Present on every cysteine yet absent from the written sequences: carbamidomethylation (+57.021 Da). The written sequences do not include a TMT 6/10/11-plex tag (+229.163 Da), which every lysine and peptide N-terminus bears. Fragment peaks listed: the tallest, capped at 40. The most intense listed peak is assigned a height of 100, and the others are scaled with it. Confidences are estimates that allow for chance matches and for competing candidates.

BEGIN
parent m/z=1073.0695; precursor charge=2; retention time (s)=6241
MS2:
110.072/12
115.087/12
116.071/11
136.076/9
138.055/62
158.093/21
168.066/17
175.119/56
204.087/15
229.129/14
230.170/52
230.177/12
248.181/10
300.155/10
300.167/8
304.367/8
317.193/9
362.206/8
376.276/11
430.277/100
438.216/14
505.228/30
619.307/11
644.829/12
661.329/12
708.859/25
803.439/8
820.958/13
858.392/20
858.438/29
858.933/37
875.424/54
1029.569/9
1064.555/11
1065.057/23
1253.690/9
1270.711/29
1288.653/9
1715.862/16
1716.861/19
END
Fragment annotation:
* 175.119 = y1 +R
* 317.193 = y3 +AA
* 430.277 = y4 +L
* 1029.569 = y10
* 1270.711 = y12 +QL
* 820.958 = y15 2+ +RVD
* 505.228 = b2 +CD
* 661.329 = b3 +R
* 875.424 = b5 +VD
* 1288.653 = b9
* 644.829 = b9 2+
* 708.859 = b10 2+ +Q
* 1715.862 = b13 +LAD
* 858.438 = b13 2+
* 158.093 = y1-NH3
* 229.129 = y2-NH3
* 300.167 = y3-NH3
* 1253.690 = y12-NH3
* 858.392 = b5-NH3
* 362.206 = a1
* 1064.555 = precursor-NH3 2+
* 300.155 = internal LAD
* 230.170 = whole tag
* 858.933 = b13 2+ isotope
* 1065.057 = precursor-NH3 2+ isotope
* 1716.861 = b13 isotope
Peptide candidates:
  CDRVDQLTAQLADLAAR (very strong, 99%)
Precursor mass error: +1.6 ppm; Bonds covered: 9 of 16; Protein match: Vinculin (VCL, P18206); Location: 545-561; Order not shown by the fragments: C1-D2, V4-D5, Q6-L7, T8-A9, L11-D13

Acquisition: Sample source (organism): Homo sapiens. Methanol/chloroform precipitation, urea lysis, LysC/trypsin digestion, C18 SepPak desalting, TMT labelling, pooling, high-pH reversed-phase fractionation (8 fractions); Q Exactive HF. Digestion protease: trypsin. Recorded with HCD fragmentation (instrument: Q Exactive HF).